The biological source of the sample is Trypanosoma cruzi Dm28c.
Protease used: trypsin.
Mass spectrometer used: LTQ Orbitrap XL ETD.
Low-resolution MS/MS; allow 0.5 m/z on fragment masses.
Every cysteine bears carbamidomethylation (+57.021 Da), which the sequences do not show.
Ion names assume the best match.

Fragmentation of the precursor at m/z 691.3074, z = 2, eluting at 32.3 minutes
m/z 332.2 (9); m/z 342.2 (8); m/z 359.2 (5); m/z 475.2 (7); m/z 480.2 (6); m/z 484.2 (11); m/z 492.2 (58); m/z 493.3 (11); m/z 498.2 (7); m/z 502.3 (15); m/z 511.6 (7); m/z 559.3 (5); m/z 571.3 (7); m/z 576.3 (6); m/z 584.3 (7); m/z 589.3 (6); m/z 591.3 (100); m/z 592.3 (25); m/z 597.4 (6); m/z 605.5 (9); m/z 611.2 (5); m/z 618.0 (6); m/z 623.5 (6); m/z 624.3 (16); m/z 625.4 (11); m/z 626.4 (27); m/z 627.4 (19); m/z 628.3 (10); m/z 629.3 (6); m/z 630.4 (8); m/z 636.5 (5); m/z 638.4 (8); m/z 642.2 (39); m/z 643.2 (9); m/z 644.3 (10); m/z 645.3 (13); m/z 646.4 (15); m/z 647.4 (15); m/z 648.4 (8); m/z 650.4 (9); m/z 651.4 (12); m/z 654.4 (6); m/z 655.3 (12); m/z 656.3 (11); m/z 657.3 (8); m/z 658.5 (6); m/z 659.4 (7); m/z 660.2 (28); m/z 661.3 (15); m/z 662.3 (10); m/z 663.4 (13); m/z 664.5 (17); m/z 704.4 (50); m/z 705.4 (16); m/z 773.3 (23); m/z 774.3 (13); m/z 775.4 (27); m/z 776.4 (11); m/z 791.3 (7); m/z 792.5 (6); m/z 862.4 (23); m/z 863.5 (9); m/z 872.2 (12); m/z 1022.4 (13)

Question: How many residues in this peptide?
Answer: Peptide length = 12 residues.

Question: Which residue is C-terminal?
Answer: Residue: lysine (K).

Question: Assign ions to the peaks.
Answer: y4 at 492.2, y5 +V at 591.3, y6 +I at 704.4, y7 +A at 775.4, y8 +S at 862.4, y9 +C at 1022.4, y10^2 +E at 576.3, b7 at 791.3, y4-NH3 at 475.2, b3-H2O at 342.2, b5-H2O at 589.3, b6-H2O at 660.2, b7-H2O at 773.3, y3 or a3 at 332.2, y4 13C at 493.3, y5 13C at 592.3, b6-H2O 13C at 661.3, y6 13C at 705.4, b7-H2O 13C at 774.3, y7 13C at 776.4, y8 13C at 863.5

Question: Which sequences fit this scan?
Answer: {"ETECSAIVCNAK": "99%"}

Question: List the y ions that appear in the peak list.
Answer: y4, y5, y6, y7, y8, y9 and y10.

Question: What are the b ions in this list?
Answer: b7.

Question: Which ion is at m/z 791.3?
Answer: Peak at m/z 791.3, assigned b7: the first 7 residues (ETECSAI), charge 1+.

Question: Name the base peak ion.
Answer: mz=591.3; ion=y5; description=the last 5 residues (VCNAK), charge 1+